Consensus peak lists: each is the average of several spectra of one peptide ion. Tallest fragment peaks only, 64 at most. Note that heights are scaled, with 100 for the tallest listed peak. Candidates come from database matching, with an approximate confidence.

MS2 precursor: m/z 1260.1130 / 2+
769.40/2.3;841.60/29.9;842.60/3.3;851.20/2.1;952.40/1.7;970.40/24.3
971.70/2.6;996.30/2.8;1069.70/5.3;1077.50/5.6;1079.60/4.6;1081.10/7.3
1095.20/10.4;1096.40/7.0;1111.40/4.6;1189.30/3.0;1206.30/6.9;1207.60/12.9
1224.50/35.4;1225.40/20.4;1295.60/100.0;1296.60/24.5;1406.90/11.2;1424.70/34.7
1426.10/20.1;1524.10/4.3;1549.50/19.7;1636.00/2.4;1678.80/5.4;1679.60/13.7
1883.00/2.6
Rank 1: VFINYDDEVEPEVEPEVVIER, 0.90
Modified residues: none | Monoisotopic mass: 2518.2115 Da | Bond coverage: 7 of 20 | From protein: Midasin (mdn1, O94248) | Location: 3026-3046 | Species: Schizosaccharomyces pombe
Peak identities:
m/z 841.60: y(7)
m/z 842.60: y(7) M+1
m/z 952.40: y(8)-H2O
m/z 970.40: y(8)
m/z 996.30: b(8)
m/z 1069.70: y(9)
m/z 1077.50: b(9)-H2O
m/z 1095.20: b(9)
m/z 1206.30: b(10)-H2O
m/z 1207.60: b(10)-NH3
m/z 1224.50: b(10)
m/z 1225.40: b(10) M+1
m/z 1295.60: y(11)
m/z 1296.60: y(11) M+1
m/z 1424.70: y(12)
m/z 1549.50: b(13)
m/z 1678.80: b(14)
m/z 1883.00: y(16)

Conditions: Biological source: Schizosaccharomyces pombe. Peptide fragmentation: CID. Low-resolution MS/MS; allow 0.5 m/z on fragment masses.